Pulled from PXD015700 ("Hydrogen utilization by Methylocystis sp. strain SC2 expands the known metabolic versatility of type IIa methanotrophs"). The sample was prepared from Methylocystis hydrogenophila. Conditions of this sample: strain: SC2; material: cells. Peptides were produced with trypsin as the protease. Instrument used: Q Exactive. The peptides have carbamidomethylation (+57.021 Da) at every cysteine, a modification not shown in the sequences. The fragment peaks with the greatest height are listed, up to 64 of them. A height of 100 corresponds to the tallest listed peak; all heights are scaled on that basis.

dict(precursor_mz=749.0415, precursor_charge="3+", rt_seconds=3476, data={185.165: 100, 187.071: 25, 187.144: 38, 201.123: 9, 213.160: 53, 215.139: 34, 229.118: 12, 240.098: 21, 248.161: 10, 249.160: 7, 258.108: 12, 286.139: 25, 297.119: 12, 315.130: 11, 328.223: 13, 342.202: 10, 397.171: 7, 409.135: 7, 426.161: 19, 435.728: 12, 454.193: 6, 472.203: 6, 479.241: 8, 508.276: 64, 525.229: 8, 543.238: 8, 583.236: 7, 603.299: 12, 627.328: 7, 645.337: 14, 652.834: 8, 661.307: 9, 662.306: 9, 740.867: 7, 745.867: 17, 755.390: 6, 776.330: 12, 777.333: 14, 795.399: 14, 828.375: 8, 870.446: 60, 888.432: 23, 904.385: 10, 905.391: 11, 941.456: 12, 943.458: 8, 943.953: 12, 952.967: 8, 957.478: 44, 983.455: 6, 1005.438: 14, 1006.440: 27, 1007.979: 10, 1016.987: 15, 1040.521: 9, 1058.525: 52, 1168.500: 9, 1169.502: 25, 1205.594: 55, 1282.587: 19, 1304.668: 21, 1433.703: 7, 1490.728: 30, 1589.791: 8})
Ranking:
#1 IVEQGEVGEVFTSPQHPYTK 99%
Modifications: none; Bond coverage: 14 of 19; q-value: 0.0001; Measured neutral mass: 2244.103 Da; Stretches of unproven order: I1-V2, G5-E6, P14-Q15, P17-Y18, T19-K20
Annotation: 185.17 [a2], 187.07 [int. GE], 201.12 [int. VE-CO], 213.16 [b2], 229.12 [int. VE], 240.10 [int. EQ-H2O], 248.16 [y2], 258.11 [int. EQ], 286.14 [int. GEV], 297.12 [int. EQG-H2O], 315.13 [int. EQG], 342.20 [b3], 435.73 [y7^2], 479.24 [y8^2], 508.28 [y4], 603.30 [y10^2], 627.33 [y5-H2O], 645.34 [y5], 652.83 [y11^2], 745.87 [y13^2], 755.39 [b7], 795.40 [y14^2], 870.45 [y7], 888.43 [y16^2], 941.46 [b9], 943.46 [y17-H2O^2], 943.95 [y17-NH3^2], 957.48 [y8], 1007.98 [y18-H2O^2], 1016.99 [y18^2], 1040.52 [b10], 1058.53 [y9], 1205.59 [y10], 1304.67 [y11], 1433.70 [y12], 1490.73 [y13], 1589.79 [y14]
Looks chimeric with: TILYTQDGENWR/2 at m/z 748.36, with 215.14 [b2], 328.22 [b3], 661.31 [y5], 776.33 [y6], 904.39 [y7], 1005.44 [y8], 1168.50 [y9]